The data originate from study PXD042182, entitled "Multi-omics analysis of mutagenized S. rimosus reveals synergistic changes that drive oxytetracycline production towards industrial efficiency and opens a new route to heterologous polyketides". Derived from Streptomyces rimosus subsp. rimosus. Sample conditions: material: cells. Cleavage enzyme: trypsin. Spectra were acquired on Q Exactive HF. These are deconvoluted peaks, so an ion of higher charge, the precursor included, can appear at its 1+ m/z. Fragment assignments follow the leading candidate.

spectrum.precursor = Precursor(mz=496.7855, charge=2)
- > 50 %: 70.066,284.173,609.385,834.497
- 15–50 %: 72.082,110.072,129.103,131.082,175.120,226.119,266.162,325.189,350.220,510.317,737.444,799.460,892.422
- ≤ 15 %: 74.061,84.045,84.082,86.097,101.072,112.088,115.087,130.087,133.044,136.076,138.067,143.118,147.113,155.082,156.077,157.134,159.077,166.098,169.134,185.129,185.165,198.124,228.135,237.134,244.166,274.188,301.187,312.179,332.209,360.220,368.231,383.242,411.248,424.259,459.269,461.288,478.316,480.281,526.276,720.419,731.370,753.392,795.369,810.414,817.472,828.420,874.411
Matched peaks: 175.12: y1 | 312.18: y2 | 411.25: y3 | 510.32: y4 | 609.39: y5 | 737.44: y6 | 834.50: y7 | 159.08: b2 | 720.42: y6-17 | 817.47: y7-17 | 131.08: a2 | 228.14: a3 | 198.12: int PQ-28 | 226.12: int PQ | 237.13: int VH | 325.19: int PQV | 424.26: int PQVV | 70.07: imm(P) | 72.08: imm(V) | 84.05: imm(Q-17) | 101.07: imm(Q) | 110.07: imm(H) | 112.09: imm(R-17)
Putative peptide: SAPQVVVHR
Chance of being right: 99%
Alternatives: none found
Mods: none
Formula: C43H73N15O12
Calculated mass: 991.5563 Da
Error: +0.1 ppm
Intensity explained: 57%
Bonds covered: 7 of 8
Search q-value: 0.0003
From protein: 6-phosphogluconolactonase (pgl2, A0ABY3Z8P6)
Protein positions: 2-10
Organism: Streptomyces rimosus
Residues the ladder does not order: S1-A2